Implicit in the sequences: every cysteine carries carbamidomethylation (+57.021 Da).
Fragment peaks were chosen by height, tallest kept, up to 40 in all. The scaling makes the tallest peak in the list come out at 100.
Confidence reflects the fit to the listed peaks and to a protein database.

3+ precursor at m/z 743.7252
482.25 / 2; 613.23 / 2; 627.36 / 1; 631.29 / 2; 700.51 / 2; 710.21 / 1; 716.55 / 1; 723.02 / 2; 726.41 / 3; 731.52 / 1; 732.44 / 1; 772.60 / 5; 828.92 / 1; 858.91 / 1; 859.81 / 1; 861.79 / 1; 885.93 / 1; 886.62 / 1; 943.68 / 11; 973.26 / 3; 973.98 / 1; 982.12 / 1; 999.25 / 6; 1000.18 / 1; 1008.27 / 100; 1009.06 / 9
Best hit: TIEDNLSELILDGNQIEGKK
Assignment confidence: probable, 90%
Calculated monoisotopic mass: 2228.1536 Da; Precursor mass error: +0.1 ppm; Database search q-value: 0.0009; Taxon: Staphylococcus aureus; Neutral mass: 2228.154 Da; Residues the ladder does not order: T1-I2, D4-L6, S7-K20
Assignments: [(772.60, "y(14)++"), (943.68, "y(17)++"), (999.25, "y(18)-H2O++"), (1008.27, "y(18)++")]

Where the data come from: Biological source: Staphylococcus aureus subsp. aureus str. Newman. Recorded for this sample: strain: Newman; material: cells; medium: chemically defined medium without methionine; treatment: methionine addition after methionine deprivation; dose: 10 mM methionine. The proteins underwent trypsin digestion. Fragment m/z values are accurate only to about 0.5.